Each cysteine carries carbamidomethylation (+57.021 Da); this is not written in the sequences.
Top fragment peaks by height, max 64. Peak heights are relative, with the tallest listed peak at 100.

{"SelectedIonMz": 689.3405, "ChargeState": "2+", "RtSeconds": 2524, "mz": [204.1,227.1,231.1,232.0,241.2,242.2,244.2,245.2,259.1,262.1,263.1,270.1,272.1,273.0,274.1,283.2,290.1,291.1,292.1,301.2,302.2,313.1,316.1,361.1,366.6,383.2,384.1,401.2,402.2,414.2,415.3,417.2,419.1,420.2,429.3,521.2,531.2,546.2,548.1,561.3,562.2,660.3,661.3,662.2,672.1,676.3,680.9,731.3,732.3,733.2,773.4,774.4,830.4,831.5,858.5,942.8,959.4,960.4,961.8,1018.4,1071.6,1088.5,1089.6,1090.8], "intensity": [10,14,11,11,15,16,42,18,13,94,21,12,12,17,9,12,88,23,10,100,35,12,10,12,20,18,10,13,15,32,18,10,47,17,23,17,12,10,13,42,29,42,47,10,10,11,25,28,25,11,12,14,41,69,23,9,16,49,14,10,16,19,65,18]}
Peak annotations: y(2) +PK 244.2 | y(3) +G 301.2 | y(4) +I 414.2 | y(5) +F 561.3 | y(6) +V 660.3 | y(7) +I 773.4 | y(8) +G 830.4 | y(9) +E 959.4 | y(10) +E 1088.5 | b(2) +CE 290.1 | b(3) +E 419.1 | b(4) +E 548.1 | y(2)-NH3 227.1 | y(3)-H2O 283.2 | b(2)-H2O 272.1 | a(2) 262.1 | b(3)+i 420.2
Proposed peptide: CEEEGIVFIGPK
Probability correct: 99%
Modifications: only the fixed ones | Elemental formula: C61H96N14O20S | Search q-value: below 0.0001 | Taxon: Bacillus subtilis | Neutral mass: 1376.666 Da | Order not shown by the fragments: C1-E2, P11-K12

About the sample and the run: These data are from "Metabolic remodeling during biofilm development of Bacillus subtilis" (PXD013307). Species sampled: Bacillus subtilis subsp. subtilis NCIB 3610 = ATCC 6051 = DSM 10. Sample details: strain: NCIB 3610; material: pellicle biofilm cells; time: 32 h. Protease for the digest: trypsin. The technique used to fragment the peptides was HCD. Fragment m/z values are accurate only to about 0.5.